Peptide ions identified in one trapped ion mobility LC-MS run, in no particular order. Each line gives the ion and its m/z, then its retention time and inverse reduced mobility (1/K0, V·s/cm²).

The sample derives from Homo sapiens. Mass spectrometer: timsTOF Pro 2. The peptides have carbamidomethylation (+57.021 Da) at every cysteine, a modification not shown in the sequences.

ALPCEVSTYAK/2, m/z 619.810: 20.6 min, 1/K0 0.925
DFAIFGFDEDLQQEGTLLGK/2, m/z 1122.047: 61.4 min, 1/K0 1.241
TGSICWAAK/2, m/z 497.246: 18.1 min, 1/K0 0.810
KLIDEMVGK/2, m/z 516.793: 19.6 min, 1/K0 0.852
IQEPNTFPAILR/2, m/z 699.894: 43.9 min, 1/K0 0.947
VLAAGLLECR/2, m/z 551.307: 33.2 min, 1/K0 0.878
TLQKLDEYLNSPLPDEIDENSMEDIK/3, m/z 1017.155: 51.5 min, 1/K0 1.005
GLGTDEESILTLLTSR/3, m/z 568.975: 60.5 min, 1/K0 0.844
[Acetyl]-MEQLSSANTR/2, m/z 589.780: 21.8 min, 1/K0 0.907
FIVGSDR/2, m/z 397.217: 15.5 min, 1/K0 0.749
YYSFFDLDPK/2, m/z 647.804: 51.3 min, 1/K0 0.932
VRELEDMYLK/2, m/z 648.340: 24.6 min, 1/K0 0.954
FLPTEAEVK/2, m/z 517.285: 22.2 min, 1/K0 0.843
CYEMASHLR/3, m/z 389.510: 14.9 min, 1/K0 0.729
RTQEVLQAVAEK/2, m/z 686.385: 16.3 min, 1/K0 1.023
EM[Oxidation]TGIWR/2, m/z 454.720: 17.0 min, 1/K0 0.761
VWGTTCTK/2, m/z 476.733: 10.7 min, 1/K0 0.806
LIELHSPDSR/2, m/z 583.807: 17.4 min, 1/K0 0.879
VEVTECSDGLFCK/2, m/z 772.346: 27.5 min, 1/K0 1.001
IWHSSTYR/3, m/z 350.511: 9.5 min, 1/K0 0.677
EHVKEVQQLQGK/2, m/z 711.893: 7.9 min, 1/K0 1.002
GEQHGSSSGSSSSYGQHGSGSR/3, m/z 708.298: 5.1 min, 1/K0 0.877